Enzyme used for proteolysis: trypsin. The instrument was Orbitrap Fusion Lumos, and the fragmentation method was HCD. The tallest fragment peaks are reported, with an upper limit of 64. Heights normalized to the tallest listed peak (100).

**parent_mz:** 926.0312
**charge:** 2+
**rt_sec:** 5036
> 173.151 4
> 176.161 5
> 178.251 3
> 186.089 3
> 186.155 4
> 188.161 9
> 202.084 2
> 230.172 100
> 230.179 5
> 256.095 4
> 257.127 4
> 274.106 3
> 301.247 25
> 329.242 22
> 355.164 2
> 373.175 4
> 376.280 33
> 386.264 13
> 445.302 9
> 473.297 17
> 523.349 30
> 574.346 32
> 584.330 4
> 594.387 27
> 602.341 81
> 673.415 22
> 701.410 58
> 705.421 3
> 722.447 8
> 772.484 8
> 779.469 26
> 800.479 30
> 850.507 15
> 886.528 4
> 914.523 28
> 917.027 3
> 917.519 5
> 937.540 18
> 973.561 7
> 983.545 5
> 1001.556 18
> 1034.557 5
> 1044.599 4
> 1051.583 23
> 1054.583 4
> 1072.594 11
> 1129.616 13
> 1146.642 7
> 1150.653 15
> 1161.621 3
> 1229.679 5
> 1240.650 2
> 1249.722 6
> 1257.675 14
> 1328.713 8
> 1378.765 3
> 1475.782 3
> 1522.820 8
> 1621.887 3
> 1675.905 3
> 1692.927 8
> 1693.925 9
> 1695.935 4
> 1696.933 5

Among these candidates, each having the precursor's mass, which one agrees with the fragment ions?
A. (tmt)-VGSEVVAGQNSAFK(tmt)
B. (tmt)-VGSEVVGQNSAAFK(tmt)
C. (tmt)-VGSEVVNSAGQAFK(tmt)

C
Matched b and y fragment ions: 17 for A, 17 for B and 25 for C.

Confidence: 99%
Peak assignments: tag ion at 230.172, b_4+ at 602.341, b_5+ at 701.410, y_1+ at 376.280, a_4+ at 574.346, y_2+ at 523.349, b_6+ at 800.479, b_7+ at 914.523, y_3+ at 594.387, y_5+ at 779.469, a_1+ at 301.247, y_8+ at 1051.583, a_5+ at 673.415, b_1+ at 329.242, b_8+ at 1001.556, y_7+ at 937.540, b_3+ at 473.297, y_9+ at 1150.653, y_6+ at 850.507, b_11+ at 1257.675, b_2+ at 386.264, b_10+ at 1129.616, b_9+ at 1072.594, a_3+ at 445.302, a_6+ at 772.484, y_4+ at 722.447, y_13+ at 1522.820, b_12+ at 1328.713, a_8+ at 973.561, y_10+ at 1249.722, b_8-H2O+ at 983.545, a_11+ at 1229.679, y_8-NH3+ at 1034.557, p-NH3++ at 917.519, GSEV internal at 373.175, b_9-H2O+ at 1054.583, a_7+ at 886.528, b_4-H2O+ at 584.330, AGQ internal at 257.127, GSE-H2O internal at 256.095, a_9+ at 1044.599, GSE internal at 274.106, b_13+ at 1475.782, p-H2O++ at 917.027, y_4-NH3+ at 705.421, y_11+ at 1378.765, GQ internal at 186.089, NS internal at 202.084, b_11-NH3+ at 1240.650